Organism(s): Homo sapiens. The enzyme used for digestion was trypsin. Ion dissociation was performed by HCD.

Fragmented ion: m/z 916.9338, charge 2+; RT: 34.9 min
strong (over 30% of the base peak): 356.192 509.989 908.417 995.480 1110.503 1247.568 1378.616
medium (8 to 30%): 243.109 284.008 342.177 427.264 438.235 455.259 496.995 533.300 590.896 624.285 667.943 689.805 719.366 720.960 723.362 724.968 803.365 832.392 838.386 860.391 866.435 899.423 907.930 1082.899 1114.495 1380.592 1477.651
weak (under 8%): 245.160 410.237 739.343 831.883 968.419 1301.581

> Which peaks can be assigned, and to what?
y12: 1378.616
y11: 1247.568
y10: 1110.503
y9: 995.480
b4: 356.192
precursor-NH3 2+: 908.417
y8: 866.435
y7: 719.366
y11 2+: 624.285
b8: 838.386
b7: 723.362
y5: 533.300
y16 2+: 860.391
a5: 427.264
b5: 455.259
b5-NH3: 438.235
precursor-H2O 2+: 907.930
y14 2+: 803.365
y15 2+ isotope: 832.392
y12 2+: 689.805
internal GGQ: 243.109
b10: 1114.495
internal GGQV: 342.177
y13 2+: 739.343
y15 2+: 831.883

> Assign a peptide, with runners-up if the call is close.
* LGGQVMHDEFGEGTVTR, high, 99%